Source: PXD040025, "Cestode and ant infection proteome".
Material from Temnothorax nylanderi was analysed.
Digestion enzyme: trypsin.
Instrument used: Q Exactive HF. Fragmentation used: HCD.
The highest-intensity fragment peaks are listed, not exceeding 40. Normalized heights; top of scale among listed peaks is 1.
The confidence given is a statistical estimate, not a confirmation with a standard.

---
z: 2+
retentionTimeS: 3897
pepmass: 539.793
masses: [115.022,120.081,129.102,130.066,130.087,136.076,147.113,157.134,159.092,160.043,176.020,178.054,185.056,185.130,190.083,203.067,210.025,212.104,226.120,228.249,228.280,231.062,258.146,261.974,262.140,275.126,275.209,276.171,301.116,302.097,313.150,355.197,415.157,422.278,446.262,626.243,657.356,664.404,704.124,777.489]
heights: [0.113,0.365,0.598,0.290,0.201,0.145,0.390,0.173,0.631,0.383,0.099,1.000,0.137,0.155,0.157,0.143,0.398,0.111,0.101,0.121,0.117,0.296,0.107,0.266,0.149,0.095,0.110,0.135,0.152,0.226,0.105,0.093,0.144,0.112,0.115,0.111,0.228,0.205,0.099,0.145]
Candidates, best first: {"DDAIELFKK": "confident, 99%"}
Chemical formula: C49H79N11O16
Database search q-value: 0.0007
Order not fixed by the main ion series: E5-L6
Ions assigned: 120.081 imm F; 129.102 y1-H2O; 130.087 y1-NH3; 147.113 y1; 203.067 a2; 231.062 b2; 275.209 y2; 302.097 b3; 422.278 y3; 664.404 y5; 777.489 y6